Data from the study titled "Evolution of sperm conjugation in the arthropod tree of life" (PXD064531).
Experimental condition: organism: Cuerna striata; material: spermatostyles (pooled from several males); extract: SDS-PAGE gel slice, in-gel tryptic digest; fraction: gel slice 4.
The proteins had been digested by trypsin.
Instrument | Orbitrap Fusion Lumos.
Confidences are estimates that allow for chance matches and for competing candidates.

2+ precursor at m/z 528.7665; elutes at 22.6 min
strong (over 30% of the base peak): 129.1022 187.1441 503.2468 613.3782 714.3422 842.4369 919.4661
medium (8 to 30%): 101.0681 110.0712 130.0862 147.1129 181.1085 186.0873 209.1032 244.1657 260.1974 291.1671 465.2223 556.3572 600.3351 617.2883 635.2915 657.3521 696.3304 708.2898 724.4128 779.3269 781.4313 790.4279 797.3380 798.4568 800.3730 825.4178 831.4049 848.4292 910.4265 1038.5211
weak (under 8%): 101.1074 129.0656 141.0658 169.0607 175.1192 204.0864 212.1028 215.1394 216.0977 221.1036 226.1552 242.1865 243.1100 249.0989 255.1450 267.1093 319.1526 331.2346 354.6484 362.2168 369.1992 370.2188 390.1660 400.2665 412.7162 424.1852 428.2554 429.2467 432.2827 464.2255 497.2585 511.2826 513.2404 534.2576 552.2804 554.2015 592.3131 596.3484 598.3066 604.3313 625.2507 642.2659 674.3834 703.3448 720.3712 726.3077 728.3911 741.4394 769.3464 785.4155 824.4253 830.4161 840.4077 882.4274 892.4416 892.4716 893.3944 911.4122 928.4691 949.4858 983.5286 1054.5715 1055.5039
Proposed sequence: HAQQC[Carbamidomethyl]TALK
Estimated confidence: 99%
Chemical formula: C43H73N15O14S
Theoretical neutral mass: 1055.5182 Da
Error: +0.2 ppm
Explained intensity: 32%
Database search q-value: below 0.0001
Neutral mass: 1055.518 Da
Marked peaks: 101.1074 = immonium K, 110.0712 = immonium H, 129.1022 = y1-H2O, 130.0862 = y1-NH3, 147.1129 = y1, 181.1085 = a2, 209.1032 = b2, 242.1865 = y2-H2O, 260.1974 = y2, 319.1526 = b3-H2O, 331.2346 = y3, 354.6484 = b6-H2O^2, 390.1660 = b7-H2O^2, 432.2827 = y4, 465.2223 = b4, 592.3131 = y5, 625.2507 = b5, 703.3448 = y6-NH3, 708.2898 = b6-H2O, 720.3712 = y6, 726.3077 = b6, 769.3464 = a7, 779.3269 = b7-H2O, 797.3380 = b7, 830.4161 = y7-H2O, 831.4049 = y7-NH3, 848.4292 = y7, 882.4274 = a8, 893.3944 = b8-NH3, 910.4265 = b8, 919.4661 = y8